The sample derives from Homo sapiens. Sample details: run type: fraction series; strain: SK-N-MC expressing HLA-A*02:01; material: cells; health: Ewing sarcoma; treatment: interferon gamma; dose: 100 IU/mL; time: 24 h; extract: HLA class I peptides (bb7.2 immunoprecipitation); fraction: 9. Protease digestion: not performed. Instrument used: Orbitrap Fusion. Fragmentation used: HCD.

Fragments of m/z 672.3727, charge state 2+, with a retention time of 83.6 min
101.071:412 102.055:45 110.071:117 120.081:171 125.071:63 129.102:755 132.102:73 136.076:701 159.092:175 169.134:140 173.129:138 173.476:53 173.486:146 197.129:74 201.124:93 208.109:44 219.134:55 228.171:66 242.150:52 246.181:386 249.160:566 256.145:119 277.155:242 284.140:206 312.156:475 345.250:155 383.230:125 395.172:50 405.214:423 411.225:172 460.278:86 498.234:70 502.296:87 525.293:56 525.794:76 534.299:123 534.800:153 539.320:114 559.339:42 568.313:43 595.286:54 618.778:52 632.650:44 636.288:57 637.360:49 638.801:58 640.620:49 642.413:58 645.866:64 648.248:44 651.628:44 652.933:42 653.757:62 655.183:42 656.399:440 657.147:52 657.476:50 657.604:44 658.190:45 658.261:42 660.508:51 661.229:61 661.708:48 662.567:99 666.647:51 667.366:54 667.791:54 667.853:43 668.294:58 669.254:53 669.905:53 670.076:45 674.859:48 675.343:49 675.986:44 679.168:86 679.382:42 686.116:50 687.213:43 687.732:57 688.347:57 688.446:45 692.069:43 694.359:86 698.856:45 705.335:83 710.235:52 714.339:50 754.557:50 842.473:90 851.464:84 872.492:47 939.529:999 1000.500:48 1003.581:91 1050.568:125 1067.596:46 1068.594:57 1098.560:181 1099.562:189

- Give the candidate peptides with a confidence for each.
  YLQPWPVDVKV (prob. 0.99)

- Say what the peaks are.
  y2 246.181
y3 345.250
y4 460.278
y5 559.339
y6 656.399
y7 842.473
y8 939.529
y9 1067.596
y9(2+) 534.299
b2 277.155
b3 405.214
b5 688.347
b9 1098.560
y2-H2O 228.171
y9-NH3 1050.568
y9-H2O(2+) 525.293
a2 249.160
internal PV-CO 169.134
internal PV 197.129
internal LQ 242.150
internal PW-CO 256.145
internal PW 284.140
internal PVD 312.156
internal PVDV 411.225
internal WPVD 498.234
internal PVDVK 539.320
internal PWPVD 595.286
internal PWPVDV 694.359
immonium Q 101.071
immonium Y 136.076
immonium W 159.092
y9(2+)+i 534.800
y9+i 1068.594
b9+i 1099.562

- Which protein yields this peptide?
  Ankyrin repeat and SOCS box protein 6 (ASB6, Q9NWX5), residues 386 to 396.

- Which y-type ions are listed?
  y2, y3, y4, y5, y6, y7, y8 and y9.